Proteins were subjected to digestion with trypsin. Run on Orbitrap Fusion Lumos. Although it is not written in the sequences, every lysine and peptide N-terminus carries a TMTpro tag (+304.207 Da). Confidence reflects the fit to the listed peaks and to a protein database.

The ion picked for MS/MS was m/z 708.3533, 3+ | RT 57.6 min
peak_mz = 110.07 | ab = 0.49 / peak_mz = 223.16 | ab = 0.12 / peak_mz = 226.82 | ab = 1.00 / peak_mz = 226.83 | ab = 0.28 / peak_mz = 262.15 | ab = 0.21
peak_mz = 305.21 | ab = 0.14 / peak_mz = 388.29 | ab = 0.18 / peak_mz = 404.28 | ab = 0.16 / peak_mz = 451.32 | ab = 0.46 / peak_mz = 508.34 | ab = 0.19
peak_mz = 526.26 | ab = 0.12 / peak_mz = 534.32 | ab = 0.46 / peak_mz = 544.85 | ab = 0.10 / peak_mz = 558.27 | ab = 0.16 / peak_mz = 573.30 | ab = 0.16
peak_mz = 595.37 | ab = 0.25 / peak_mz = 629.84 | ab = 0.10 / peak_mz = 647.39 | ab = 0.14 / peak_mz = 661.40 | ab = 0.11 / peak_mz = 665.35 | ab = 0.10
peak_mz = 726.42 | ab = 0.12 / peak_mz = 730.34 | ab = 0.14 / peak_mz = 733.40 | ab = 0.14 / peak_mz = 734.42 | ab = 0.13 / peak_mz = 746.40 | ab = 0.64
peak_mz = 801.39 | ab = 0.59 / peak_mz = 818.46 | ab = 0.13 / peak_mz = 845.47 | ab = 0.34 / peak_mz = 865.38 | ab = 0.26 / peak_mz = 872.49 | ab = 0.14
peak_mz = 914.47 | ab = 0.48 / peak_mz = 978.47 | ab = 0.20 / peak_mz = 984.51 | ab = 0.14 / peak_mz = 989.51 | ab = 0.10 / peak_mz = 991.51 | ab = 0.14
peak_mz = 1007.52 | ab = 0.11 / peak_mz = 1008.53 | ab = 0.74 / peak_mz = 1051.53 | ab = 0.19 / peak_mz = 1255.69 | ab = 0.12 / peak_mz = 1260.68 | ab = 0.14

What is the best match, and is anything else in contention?
1. SAAPDVYHLANM[Oxidation]AAESR - 99%

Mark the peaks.
110.07 imm(H)
262.15 y2
305.21 cleaved tag
526.26 y10-CH4SO 2+
534.32 b3
558.27 y10 2+
573.30 b8 2+
629.84 b9 2+
665.35 b10 2+
730.34 y7-CH4SO
746.40 b5
801.39 y8-CH4SO
845.47 b6
865.38 y8
914.47 y9-CH4SO
978.47 y9
1008.53 b7
1051.53 y10-CH4SO

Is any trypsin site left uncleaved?
No, none.

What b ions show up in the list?
b3, b5, b6, b7, b8, b9 and b10.

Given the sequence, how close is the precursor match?
m/z calculated: 708.3552. Resulting error: -2.7 ppm.

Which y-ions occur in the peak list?
y2, y8, y9 and y10.